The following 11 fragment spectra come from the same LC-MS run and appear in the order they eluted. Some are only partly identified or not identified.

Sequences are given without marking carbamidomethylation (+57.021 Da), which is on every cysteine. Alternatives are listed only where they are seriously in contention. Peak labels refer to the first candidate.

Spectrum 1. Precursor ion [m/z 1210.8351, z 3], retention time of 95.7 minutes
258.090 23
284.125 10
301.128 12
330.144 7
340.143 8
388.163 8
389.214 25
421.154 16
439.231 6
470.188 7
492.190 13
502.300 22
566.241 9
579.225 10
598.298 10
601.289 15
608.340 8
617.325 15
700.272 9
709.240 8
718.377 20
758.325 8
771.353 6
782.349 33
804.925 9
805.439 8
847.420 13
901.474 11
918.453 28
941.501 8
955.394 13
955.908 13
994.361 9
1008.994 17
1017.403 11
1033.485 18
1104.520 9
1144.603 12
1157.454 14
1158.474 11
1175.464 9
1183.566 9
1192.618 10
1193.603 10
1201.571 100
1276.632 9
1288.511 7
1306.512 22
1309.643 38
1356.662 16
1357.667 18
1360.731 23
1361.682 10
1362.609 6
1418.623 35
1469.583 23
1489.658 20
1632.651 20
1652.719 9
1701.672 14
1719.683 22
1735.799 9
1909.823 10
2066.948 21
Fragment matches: 389.214 y(4), 502.300 y(5), 617.325 y(6), 718.377 y(7), 847.420 y(8), 918.453 y(9), 1033.485 y(10), 1104.520 y(11), 1201.571 y(12), 601.289 y(12)^2, 1418.623 y(14), 1489.658 y(15), 1652.719 y(16), 1909.823 y(18), 955.394 y(18)^2, 301.128 b(2), 388.163 b(3), 598.298 b(5), 758.325 b(6), 1017.403 b(9), 1175.464 b(11), 1306.512 b(12), 1469.583 b(13), 1632.651 b(14), 1719.683 b(15), 1183.566 y(12)-H2O, 1157.454 b(11)-H2O, 1288.511 b(12)-H2O, 1701.672 b(15)-H2O, 258.090 int PC, 284.125 int PAD, 421.154 int PCY, 492.190 int PCYA, 709.240 int PCYAGC
Proposed sequence: HYSPLCGSDGTMYYSPCYAGCPADAETDLGGQK via the M+2 peak
ID confidence: high
PTMs: only the fixed ones; Chemical formula: C153H222N40O55S4

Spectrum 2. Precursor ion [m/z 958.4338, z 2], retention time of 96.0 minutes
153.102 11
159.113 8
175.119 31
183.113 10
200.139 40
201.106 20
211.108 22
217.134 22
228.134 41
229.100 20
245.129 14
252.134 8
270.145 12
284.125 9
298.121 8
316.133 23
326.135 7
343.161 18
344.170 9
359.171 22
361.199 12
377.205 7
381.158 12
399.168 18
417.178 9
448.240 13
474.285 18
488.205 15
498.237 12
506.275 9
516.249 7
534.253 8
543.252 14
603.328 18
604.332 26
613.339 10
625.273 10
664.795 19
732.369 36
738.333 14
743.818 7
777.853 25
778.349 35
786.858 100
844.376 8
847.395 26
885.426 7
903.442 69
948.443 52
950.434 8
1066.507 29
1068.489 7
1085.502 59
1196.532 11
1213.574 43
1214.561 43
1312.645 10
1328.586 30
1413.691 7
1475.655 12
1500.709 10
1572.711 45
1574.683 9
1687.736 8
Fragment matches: 175.119 y(1), 361.199 y(2), 474.285 y(3), 603.328 y(4), 732.369 y(5), 847.395 y(6), 948.443 y(7), 1085.502 y(8), 543.252 y(8)^2, 1328.586 y(10), 664.795 y(10)^2, 1475.655 y(11), 738.333 y(11)^2, 1572.711 y(12), 786.858 y(12)^2, 1687.736 y(13), 844.376 y(13)^2, 228.134 b(2), 343.161 b(3), 344.170 y(2)-NH3, 534.253 y(8)-H2O^2, 1196.532 y(9)-H2O, 778.349 y(12)-NH3^2, 211.108 b(2)-NH3, 326.135 b(3)-NH3, 200.139 a(2), 217.134 int PF-CO, 245.129 int PF, 359.171 int PFN, 625.273 int PFNEH, 604.332 y(4)+i
Proposed sequence: NLDPFNEHTDEELWR via the M+1 peak
ID confidence: high
PTMs: none; Chemical formula: C84H119N23O29

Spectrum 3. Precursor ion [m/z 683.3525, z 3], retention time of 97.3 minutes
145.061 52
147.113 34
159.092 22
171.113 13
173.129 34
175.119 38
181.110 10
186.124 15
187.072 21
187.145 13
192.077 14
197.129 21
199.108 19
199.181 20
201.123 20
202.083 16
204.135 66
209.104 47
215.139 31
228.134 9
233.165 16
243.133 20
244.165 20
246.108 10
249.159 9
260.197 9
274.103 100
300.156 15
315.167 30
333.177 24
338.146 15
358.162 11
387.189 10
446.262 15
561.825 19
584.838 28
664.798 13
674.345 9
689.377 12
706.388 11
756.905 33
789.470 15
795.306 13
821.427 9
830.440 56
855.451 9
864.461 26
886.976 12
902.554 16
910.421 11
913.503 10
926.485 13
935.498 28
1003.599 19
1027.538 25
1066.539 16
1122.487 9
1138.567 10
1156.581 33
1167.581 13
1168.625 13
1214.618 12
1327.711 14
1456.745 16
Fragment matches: 147.113 y(1), 204.135 y(2), 333.177 y(3), 446.262 y(4), 913.503 y(8), 584.838 y(10)^2, 706.388 y(12)^2, 756.905 y(13)^2, 830.440 y(14)^2, 886.976 y(15)^2, 145.061 b(2), 274.103 b(3), 387.189 b(4), 186.124 y(2)-H2O, 315.167 y(3)-H2O, 821.427 y(14)-H2O^2, 246.108 a(3), 300.156 int GEI
Proposed sequence: SGEIFTQDVRPEQLLEGK via the M+2 peak
ID confidence: fairly high
PTMs: none; Chemical formula: C89H144N24O31

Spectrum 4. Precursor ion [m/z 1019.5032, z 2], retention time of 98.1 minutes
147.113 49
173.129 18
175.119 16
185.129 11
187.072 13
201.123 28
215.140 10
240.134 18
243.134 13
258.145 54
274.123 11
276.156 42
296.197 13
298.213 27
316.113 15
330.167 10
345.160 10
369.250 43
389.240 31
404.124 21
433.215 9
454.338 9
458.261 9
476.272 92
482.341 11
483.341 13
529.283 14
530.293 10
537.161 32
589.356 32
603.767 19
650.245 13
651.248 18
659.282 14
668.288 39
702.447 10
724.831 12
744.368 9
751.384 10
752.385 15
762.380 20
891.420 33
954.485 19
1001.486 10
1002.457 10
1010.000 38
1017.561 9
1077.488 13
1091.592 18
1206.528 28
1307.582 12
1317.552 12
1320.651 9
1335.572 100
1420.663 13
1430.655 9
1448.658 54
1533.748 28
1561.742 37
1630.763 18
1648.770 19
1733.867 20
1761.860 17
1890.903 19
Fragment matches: 147.113 y(1), 276.156 y(2), 389.240 y(3), 476.272 y(4), 589.356 y(5), 702.447 y(6), 954.485 y(16)^2, 433.215 b(3), 762.380 b(6), 891.420 b(7), 1077.488 b(9), 1206.528 b(10), 603.767 b(10)^2, 1335.572 b(11), 668.288 b(11)^2, 1448.658 b(12), 724.831 b(12)^2, 1561.742 b(13), 1648.770 b(14), 1761.860 b(15), 1890.903 b(16), 258.145 y(2)-H2O, 458.261 y(4)-H2O, 744.368 b(6)-H2O, 1002.457 b(8)-H2O, 1317.552 b(11)-H2O, 659.282 b(11)-H2O^2, 1430.655 b(12)-H2O, 1630.763 b(14)-H2O, 1307.582 a(11), 1420.663 a(12), 1533.748 a(13), 1733.867 a(15), 1010.000 precursor-H2O^2, 173.129 int TV-CO, 187.072 int EG, 201.123 int TV, 215.140 int EI-CO, 243.134 int EI, 316.113 int EEG, 330.167 int ETV
Proposed sequence: EFRETVEEGEEIISLEK via the M+1 peak
ID confidence: high
PTMs: none; Chemical formula: C88H141N21O34

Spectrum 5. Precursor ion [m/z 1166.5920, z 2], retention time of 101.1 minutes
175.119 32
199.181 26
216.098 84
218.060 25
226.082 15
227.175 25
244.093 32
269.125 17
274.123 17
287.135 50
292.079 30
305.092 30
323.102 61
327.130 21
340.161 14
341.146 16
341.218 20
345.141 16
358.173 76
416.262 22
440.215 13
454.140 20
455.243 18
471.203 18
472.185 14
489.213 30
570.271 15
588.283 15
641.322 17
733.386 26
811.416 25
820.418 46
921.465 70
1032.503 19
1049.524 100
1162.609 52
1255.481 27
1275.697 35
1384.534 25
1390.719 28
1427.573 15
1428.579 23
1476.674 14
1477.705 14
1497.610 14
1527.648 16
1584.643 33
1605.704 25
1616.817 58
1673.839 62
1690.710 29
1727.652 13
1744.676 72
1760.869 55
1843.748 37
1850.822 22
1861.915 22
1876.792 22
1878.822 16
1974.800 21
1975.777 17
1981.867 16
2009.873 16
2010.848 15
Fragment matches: 175.119 y(1), 416.262 y(3), 733.386 y(6), 820.418 y(7), 921.465 y(8), 1049.524 y(9), 1162.609 y(10), 1275.697 y(11), 1390.719 y(12), 1616.817 y(14), 1673.839 y(15), 1760.869 y(16), 1861.915 y(17), 227.175 b(2), 341.218 b(3), 1032.503 y(9)-NH3, 641.322 b(6)-NH3, 199.181 a(2), 327.130 int NET-H2O, 345.141 int NET
Proposed sequence: LLNETSGPEDLIQTSSTEQLR via the M+1 peak
ID confidence: high
PTMs: none; Chemical formula: C97H163N27O39

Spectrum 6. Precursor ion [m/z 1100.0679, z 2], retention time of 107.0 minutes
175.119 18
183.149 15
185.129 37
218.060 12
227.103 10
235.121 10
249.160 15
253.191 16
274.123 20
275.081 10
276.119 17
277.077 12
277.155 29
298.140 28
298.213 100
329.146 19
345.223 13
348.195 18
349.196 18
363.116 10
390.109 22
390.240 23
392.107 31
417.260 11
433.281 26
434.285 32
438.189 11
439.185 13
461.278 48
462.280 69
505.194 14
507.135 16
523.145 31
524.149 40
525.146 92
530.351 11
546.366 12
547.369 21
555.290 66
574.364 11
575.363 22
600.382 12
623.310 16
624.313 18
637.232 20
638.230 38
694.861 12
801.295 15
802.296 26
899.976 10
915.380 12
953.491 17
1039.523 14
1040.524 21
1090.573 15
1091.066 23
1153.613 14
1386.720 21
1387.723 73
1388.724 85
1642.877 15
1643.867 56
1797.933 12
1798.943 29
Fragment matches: 175.119 y(1), 1797.933 b(16), 1090.573 precursor-H2O^2, 1091.066 precursor-NH3^2, 1798.943 b(16)+i
Proposed sequence: ELSAWIQRPRGSSELSPER via the M+1 peak
ID confidence: low

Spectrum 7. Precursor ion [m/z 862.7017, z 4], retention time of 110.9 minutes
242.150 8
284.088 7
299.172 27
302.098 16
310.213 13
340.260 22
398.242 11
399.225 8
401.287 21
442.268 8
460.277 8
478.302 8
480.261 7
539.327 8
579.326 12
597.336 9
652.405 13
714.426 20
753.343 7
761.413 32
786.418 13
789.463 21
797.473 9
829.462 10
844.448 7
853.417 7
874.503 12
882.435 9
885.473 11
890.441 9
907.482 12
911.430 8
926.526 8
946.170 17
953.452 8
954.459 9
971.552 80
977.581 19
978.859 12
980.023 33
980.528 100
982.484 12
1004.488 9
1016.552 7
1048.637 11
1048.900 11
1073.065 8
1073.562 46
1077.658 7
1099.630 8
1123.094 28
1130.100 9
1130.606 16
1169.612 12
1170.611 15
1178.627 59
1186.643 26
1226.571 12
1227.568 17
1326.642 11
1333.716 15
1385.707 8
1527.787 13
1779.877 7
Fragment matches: 401.287 y(3), 761.413 y(7), 874.503 y(8), 971.552 y(9), 1186.643 y(11), 1333.716 y(12), 1527.787 y(14), 1779.877 y(16), 890.441 y(16)^2, 1130.100 y(21)^2, 1178.627 y(22)^2, 978.859 y(27)^3, 1016.552 y(28)^3, 1048.900 y(29)^3, 302.098 b(3), 284.088 b(3)-H2O, 310.213 int PIV, 442.268 int IVTQ, 478.302 int PGPII, 652.405 int PIVTQL, 1130.606 y(21)^2+i
Proposed sequence: DGEPIVTQLHPGPIIVHDGHFSQPLGSTDLLR via the M+2 peak
ID confidence: low
Other candidates: DGEPIVTQ(deam)LHPGPIIVHDGHFSQPLGSTDLLR via the M+1 peak (low)
Either deamidation, or the instrument picked a heavier isotope.

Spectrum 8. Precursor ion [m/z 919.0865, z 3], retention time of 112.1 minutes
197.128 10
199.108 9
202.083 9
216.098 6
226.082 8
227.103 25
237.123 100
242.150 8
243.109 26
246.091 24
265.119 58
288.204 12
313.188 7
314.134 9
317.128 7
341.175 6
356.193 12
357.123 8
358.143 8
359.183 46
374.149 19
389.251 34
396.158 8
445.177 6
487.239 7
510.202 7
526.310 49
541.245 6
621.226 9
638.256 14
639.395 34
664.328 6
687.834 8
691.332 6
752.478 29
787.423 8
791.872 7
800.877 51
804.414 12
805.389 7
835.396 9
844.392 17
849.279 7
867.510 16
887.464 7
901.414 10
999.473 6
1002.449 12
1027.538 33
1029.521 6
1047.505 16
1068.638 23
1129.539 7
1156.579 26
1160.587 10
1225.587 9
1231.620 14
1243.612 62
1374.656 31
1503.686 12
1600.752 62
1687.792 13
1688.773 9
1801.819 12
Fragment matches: 288.204 y(2), 389.251 y(3), 526.310 y(4), 639.395 y(5), 752.478 y(6), 867.510 y(7), 1027.538 y(8), 1156.579 y(9), 1243.612 y(10), 1374.656 y(11), 687.834 y(11)^2, 1503.686 y(12), 1600.752 y(13), 800.877 y(13)^2, 1687.792 y(14), 844.392 y(14)^2, 1801.819 y(15), 901.414 y(15)^2, 1002.449 y(17)^2, 265.119 b(2), 396.158 b(3), 510.202 b(4), 638.256 b(5), 1225.587 y(10)-H2O, 791.872 y(13)-H2O^2, 835.396 y(14)-H2O^2, 621.226 b(5)-NH3, 237.123 a(2), 199.108 int PE-CO, 202.083 int NS, 227.103 int PE, 242.150 int QL, 243.109 int NQ, 246.091 int MN, 313.188 int QLA, 314.134 int SPE, 317.128 int AMN, 356.193 int NQL, 358.143 int PEM, 374.149 int MNQ, 445.177 int SPEM
Proposed sequence: TYMNQLAMNSPEMSECDILHTLR via the M+1 peak
ID confidence: high
PTMs: only the fixed ones; Chemical formula: C114H184N32O39S4

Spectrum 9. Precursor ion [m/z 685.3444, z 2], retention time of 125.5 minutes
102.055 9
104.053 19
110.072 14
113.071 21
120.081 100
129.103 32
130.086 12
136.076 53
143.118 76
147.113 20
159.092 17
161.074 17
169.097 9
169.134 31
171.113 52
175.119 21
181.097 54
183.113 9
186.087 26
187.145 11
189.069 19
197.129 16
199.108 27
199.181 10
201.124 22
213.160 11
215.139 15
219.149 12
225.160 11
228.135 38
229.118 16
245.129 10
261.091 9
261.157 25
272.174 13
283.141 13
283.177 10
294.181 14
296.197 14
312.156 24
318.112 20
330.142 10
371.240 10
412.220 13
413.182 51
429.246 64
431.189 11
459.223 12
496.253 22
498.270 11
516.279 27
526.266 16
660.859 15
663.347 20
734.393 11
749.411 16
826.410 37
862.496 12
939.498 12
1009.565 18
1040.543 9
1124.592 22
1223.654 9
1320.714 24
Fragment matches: 147.113 y(1), 261.157 y(2), 429.246 y(4), 516.279 y(5), 663.347 y(6), 826.410 y(7), 939.498 y(8), 1040.543 y(9), 330.142 b(3), 431.189 b(4), 129.103 y(1)-H2O, 130.086 y(1)-NH3, 412.220 y(4)-NH3, 498.270 y(5)-H2O, 413.182 b(4)-H2O, 526.266 b(5)-H2O, 283.141 int PAN, 120.081 imm F, 136.076 imm Y
Proposed sequence: (fo)-GFPTIYFSPANK
ID confidence: fairly high
PTMs: formylation on the N-terminus; Chemical formula: C66H92N14O18

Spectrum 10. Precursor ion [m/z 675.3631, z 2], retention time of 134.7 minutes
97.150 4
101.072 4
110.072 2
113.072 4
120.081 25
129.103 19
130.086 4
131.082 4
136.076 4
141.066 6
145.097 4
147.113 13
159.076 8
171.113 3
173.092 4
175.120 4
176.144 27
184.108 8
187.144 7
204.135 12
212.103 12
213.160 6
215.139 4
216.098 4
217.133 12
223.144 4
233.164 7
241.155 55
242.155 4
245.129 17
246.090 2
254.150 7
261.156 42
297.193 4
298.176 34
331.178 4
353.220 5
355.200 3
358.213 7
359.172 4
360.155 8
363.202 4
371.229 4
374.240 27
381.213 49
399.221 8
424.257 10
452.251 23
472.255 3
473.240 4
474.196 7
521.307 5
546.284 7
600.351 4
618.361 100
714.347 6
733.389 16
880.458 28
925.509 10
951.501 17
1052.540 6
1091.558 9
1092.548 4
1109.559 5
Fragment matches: 147.113 y(1), 204.135 y(2), 261.156 y(3), 374.240 y(4), 521.307 y(5), 618.361 y(6), 733.389 y(7), 880.458 y(8), 951.501 y(9), 1052.540 y(10), 1109.559 y(11), 241.155 b(2), 298.176 b(3), 399.221 b(4), 129.103 y(1)-H2O, 130.086 y(1)-NH3, 1091.558 y(11)-H2O, 546.284 y(11)-H2O^2, 223.144 b(2)-H2O, 381.213 b(4)-H2O, 452.251 b(5)-H2O, 714.347 b(7)-H2O, 213.160 a(2), 371.229 a(4), 131.082 int GT-CO, 141.066 int GT-H2O, 145.097 int TA-CO, 159.076 int GT, 171.113 int LG, 173.092 int TA, 217.133 int PF-CO, 245.129 int PF, 358.213 int PFL, 360.155 int FDP, 472.255 int PFLGG, 473.240 int DPFL, 120.081 imm F
Proposed sequence: (fo)-VLGTAFDPFLGGK
ID confidence: fairly high
PTMs: formylation on the N-terminus; Chemical formula: C64H96N14O18

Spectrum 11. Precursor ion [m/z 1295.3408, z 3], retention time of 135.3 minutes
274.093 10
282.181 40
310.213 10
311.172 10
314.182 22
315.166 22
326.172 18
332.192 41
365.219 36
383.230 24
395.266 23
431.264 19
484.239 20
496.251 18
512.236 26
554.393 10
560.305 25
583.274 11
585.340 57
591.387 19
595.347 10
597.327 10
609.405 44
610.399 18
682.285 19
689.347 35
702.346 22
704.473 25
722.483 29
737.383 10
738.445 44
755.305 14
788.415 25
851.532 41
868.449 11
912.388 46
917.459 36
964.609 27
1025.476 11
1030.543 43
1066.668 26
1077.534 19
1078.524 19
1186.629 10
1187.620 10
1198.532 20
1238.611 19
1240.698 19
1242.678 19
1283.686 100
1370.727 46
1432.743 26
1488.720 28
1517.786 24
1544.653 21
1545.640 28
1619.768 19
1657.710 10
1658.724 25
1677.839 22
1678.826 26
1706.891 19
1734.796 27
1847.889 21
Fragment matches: 332.192 y(3), 431.264 y(4), 560.305 y(5), 689.347 y(6), 788.415 y(7), 917.459 y(8), 1030.543 y(9), 1186.629 y(11), 1283.686 y(12), 1370.727 y(13), 1517.786 y(14), 395.266 b(4), 722.483 b(7), 964.609 b(9), 314.182 y(3)-H2O, 315.166 y(3)-NH3, 591.387 b(6)-H2O, 704.473 b(7)-H2O, 282.181 int LPA, 326.172 int EPV, 383.230 int PAIT, 512.236 int PVEGE, 583.274 int PVEGEA, 595.347 int PGVIEV
Proposed sequence: LLPAITLLEPVEGEAAEELSQCFSPGVIEVEEVQGK via the M+3 peak
ID confidence: fairly high
PTMs: only the fixed ones; Chemical formula: C172H278N40O59S

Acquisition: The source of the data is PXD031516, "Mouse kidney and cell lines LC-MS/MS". Taxonomy: Mus musculus. The protein sample was treated with trypsin for digestion. Ions fragmented via HCD.